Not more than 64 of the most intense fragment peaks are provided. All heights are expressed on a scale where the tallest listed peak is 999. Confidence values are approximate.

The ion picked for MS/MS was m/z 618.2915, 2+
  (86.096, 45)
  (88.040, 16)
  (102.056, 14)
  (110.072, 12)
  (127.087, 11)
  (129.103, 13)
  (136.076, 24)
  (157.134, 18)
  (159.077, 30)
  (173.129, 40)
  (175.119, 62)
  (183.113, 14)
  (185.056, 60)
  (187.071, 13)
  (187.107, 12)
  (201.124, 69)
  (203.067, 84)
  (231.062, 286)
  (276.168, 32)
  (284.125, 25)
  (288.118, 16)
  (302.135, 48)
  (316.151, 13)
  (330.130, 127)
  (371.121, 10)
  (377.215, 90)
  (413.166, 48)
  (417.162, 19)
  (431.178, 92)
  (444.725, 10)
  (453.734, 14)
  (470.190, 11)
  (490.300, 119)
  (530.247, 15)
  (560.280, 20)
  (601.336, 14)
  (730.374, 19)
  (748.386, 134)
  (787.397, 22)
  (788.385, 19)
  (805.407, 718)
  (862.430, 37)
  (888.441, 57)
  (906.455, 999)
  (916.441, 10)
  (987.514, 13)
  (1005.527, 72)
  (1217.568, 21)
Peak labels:
- 175.119: y1+
- 276.168: y2+
- 377.215: y3+
- 490.300: y4+
- 748.386: y6+
- 805.407: y7+
- 906.455: y8+
- 453.734: y8++
- 1005.527: y9+
- 231.062: b2+
- 330.130: b3+
- 431.178: b4+
- 601.336: y5-H2O+
- 730.374: y6-H2O+
- 787.397: y7-H2O+
- 788.385: y7-NH3+
- 888.441: y8-H2O+
- 444.725: y8-H2O++
- 987.514: y9-H2O+
- 413.166: b4-H2O+
- 470.190: b5-H2O+
- 88.040: a1+
- 203.067: a2+
- 302.135: a3+
- 159.077: internal-TG
- 173.129: internal-VT-CO
- 183.113: internal-VT-H2O
- 187.071: internal-GE
- 201.124: internal-VT
- 288.118: internal-TGE
- 316.151: internal-DVT
- 417.162: internal-TGEE
- 86.096: imm L/I
- 102.056: imm E
Suggested sequence: DDVTGEELTTR (99%)
Chemical formula: C49H82N14O23; Calculated mass: 1234.5677 Da; Precursor mass error: +0.6 ppm; Matched intensity: 92%; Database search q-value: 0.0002; Taxon: Enterobacter cloacae; Neutral mass: 1234.568 Da; Order not shown by the fragments: none

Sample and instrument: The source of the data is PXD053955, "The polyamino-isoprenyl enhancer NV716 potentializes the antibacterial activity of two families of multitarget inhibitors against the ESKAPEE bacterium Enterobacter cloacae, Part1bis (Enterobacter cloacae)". Origin (species): Enterobacter cloacae. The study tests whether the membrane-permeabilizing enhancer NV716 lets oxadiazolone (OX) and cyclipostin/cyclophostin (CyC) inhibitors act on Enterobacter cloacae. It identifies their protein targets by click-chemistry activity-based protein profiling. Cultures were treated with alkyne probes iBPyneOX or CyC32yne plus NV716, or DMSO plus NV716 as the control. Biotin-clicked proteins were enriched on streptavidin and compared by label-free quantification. Sample details: strain: ATCC 23355; material: cell lysate; extract: streptavidin enrichment of click-labelled proteins. The enzyme used for digestion was trypsin. The mass spectrometer was Q Exactive Plus. Where isotope peaks gave a fragment's charge, it was converted to its singly charged m/z.